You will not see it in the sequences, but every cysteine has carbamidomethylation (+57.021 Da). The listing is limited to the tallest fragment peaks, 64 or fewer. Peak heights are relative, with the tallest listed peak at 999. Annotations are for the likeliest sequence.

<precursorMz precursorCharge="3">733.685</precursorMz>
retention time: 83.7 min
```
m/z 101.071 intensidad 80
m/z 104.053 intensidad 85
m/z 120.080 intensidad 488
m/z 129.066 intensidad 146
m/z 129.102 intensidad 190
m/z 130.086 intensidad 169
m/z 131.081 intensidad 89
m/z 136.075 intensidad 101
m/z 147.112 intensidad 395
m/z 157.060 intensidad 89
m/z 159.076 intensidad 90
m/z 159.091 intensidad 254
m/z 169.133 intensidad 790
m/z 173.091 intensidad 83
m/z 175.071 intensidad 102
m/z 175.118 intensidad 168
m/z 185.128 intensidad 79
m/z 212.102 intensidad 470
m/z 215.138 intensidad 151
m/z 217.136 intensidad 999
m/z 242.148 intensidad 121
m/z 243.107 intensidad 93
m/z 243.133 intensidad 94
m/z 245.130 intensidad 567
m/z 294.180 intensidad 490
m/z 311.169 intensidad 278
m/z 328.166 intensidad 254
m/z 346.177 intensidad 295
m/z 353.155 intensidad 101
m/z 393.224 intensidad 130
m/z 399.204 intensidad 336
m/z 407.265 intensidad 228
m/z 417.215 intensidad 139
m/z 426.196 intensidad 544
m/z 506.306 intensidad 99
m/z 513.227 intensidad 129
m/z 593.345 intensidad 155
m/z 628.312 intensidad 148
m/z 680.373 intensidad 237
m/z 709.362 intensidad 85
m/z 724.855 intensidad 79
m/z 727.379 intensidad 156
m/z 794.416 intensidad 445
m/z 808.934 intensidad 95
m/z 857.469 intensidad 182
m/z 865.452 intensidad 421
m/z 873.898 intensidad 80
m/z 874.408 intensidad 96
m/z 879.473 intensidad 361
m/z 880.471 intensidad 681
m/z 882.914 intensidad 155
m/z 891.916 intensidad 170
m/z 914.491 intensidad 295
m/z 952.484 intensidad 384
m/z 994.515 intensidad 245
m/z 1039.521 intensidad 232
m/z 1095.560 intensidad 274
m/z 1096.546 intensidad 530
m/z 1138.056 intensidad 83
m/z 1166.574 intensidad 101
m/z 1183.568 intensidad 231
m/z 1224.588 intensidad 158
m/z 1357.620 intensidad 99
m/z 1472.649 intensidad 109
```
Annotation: 147.112 (y1 +K); 294.180 (y2 +F); 407.265 (y3 +L); 593.345 (y4 +W); 680.373 (y5 +S); 794.416 (y6 +N); 865.452 (y7 +A); 952.484 (y8 +S); 1039.521 (y9 +S); 1096.546 (y10 +G); 1183.568 (y11 +S); 1357.620 (y13 +SS); 1472.649 (y14 +D); 891.916 (y17^2+ +PNV); 245.130 (b2 +LM); 346.177 (b3 +T); 417.215 (b4 +A); 628.312 (b6 +PN); 727.379 (b7 +V); 129.102 (y1-18); 130.086 (y1-17); 882.914 (y17-18^2+); 328.166 (b3-18); 399.204 (b4-18); 709.362 (b7-18); 217.136 (a2); 131.081 (SA-28 internal); 157.060 (SS-18 internal); 159.076 (SA internal); 173.091 (TA internal); 175.071 (SS internal); 212.102 (PN internal); 311.169 (PNV internal); 426.196 (PNVD internal); 513.227 (PNVDS internal); 104.053 (Imm-M); 120.080 (Imm-F); 159.091 (Imm-W)
Peptide: LMTAPNVDSSSGSSANSWLFK, probability 99%
PTMs: none
Elemental formula: C95H147N25O33S
Calculated mass: 2198.0314 Da
Share of listed intensity explained: 68%
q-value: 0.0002
Order taken from the database: L1-M2, P5-N6
Another precursor seems to contribute: GAGGGATNPFEIAFR (2+), giving 129.066 (b2); 175.118 (y1); 243.107 (b4); 393.224 (y3); 506.306 (y4); 879.473 (y7)

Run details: Organism of origin: Marchantia polymorpha. Sample details: run type: fraction series; material: thallus with rhizoids; pooled conditions: Tak-1, Tak-2, Mpfer-1, Mpmri-1; extract: strong cation exchange fractionation; fraction: SCX fraction 6. The enzyme used for digestion was trypsin. Instrument and fragmentation method: Q Exactive Plus, HCD.